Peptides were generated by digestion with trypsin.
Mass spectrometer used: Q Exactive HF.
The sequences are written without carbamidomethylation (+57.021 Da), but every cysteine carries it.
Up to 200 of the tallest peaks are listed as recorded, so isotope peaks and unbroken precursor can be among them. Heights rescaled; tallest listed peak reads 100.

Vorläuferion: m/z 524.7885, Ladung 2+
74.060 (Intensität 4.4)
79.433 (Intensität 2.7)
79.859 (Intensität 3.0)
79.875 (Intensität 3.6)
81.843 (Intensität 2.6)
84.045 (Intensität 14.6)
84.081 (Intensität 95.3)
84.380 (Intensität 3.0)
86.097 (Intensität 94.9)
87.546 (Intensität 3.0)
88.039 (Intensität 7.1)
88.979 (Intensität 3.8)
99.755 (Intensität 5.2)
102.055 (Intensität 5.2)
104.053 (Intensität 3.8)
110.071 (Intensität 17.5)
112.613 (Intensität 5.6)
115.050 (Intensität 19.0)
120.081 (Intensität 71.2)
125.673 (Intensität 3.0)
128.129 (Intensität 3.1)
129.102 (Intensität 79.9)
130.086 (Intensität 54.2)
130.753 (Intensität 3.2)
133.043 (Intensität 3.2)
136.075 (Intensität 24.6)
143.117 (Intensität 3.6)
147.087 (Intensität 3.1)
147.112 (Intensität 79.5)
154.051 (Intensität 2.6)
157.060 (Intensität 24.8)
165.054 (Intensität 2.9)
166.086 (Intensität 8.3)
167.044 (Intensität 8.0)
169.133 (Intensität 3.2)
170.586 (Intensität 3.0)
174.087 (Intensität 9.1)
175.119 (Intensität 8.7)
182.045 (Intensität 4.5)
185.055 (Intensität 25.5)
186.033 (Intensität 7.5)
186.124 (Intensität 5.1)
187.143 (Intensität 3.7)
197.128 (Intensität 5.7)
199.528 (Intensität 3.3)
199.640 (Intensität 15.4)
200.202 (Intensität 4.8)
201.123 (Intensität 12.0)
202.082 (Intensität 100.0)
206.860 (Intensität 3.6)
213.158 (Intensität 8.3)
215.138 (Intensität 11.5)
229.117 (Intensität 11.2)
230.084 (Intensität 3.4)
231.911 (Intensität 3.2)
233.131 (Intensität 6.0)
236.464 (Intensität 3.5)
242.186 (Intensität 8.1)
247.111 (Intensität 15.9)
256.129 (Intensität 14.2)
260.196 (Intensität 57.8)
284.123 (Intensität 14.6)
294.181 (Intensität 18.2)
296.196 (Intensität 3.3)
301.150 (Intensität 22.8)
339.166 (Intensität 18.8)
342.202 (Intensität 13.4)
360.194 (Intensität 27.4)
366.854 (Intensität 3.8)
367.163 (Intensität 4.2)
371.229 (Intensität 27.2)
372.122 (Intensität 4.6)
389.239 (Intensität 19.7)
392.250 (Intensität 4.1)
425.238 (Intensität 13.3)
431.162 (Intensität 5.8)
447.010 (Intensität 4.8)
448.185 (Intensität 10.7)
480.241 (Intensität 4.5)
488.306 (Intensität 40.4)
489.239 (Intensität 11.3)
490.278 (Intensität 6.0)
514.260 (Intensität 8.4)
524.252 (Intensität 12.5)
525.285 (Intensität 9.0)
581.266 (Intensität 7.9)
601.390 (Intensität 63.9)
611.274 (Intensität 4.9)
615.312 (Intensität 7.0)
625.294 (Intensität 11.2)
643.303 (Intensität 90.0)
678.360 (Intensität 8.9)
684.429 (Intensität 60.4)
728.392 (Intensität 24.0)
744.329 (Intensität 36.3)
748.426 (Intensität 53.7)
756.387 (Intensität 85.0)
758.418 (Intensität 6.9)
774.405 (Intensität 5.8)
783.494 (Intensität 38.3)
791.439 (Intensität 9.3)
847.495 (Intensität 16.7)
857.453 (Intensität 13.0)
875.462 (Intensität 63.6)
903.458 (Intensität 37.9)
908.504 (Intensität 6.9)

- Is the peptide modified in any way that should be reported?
  The answer is yes: oxidation on M4.

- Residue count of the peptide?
  Residues: 9.

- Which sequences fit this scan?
  SNVM[+15.9949]IVELK (99%)

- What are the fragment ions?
  84.045 imm. E-H2O, 84.081 imm. K-NH3, 86.097 imm. L/I, 102.055 imm. E, 104.053 imm. M, 129.102 y1-H2O+, 130.086 y1-NH3+, 147.112 y1+, 174.087 a2+, 185.055 b2-NH3+, 201.123 internal-VE-CO, 202.082 b2+, 213.158 internal-IV, 229.117 internal-VE, 242.186 y2-H2O+, 247.111 internal-VM[+15.9949], 260.196 y2+, 284.123 b3-NH3+, 301.150 b3+, 342.202 internal-IVE, 360.194 internal-VM[+15.9949]I, 371.229 y3-H2O+, 389.239 y3+, 431.162 b4-NH3+, 448.185 b4+, 488.306 y4+, 489.239 internal-M[+15.9949]IVE, 601.390 y5+, 684.429 y6-CH4SO+, 748.426 y6+, 783.494 y7-CH4SO+, 847.495 y7+

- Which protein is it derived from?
  Dynein heavy chain, cytoplasmic (A0A3Q0KQP0), residues 1419 to 1427; the same sequence is also encoded elsewhere (other genes: 3).

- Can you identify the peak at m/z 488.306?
  m/z 488.306 corresponds to y4+, i.e. the last 4 residues (VELK), charge 1+.

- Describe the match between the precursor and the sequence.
  The computed m/z is 524.7890; the error is therefore -0.9 ppm.